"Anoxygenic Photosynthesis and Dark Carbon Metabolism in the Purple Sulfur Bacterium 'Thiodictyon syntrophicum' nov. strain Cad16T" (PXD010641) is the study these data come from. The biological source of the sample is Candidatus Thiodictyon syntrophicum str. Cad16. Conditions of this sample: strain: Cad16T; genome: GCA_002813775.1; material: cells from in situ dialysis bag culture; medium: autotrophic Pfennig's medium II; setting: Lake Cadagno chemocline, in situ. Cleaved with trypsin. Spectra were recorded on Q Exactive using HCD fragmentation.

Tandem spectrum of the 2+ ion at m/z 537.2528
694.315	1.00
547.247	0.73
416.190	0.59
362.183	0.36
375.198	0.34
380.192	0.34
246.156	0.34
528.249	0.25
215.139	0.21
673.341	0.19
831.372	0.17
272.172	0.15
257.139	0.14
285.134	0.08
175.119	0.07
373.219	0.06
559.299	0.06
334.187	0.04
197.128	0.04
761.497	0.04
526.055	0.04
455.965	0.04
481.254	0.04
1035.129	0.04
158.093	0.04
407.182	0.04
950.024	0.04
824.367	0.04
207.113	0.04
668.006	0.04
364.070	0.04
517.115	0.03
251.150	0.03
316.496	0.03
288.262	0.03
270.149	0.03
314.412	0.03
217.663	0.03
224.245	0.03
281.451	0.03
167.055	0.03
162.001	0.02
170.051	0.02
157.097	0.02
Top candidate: ELHFGDEAR
Reliability: confident
Other candidates: n/a
Modified residues: none; Chemical formula: C46H68N14O16; Calculated mass: 1072.4938 Da; Precursor error: -2.5 ppm; Share of listed intensity explained: 79%; Bonds covered: 6 of 8; Species: Candidatus Thiodictyon; Order taken from the database: E1-L2, G5-D6
Assignments:
158.093	y1-NH3+
175.119	y1+
215.139	a2+
246.156	y2+
251.150	int(LH)
257.139	int(HF-CO)
285.134	int(HF)
362.183	b3-H2O+
375.198	y3+
380.192	b3+
407.182	y7-H2O++
416.190	y7++
528.249	parent-H2O++
547.247	y5+
694.315	y6+
831.372	y7+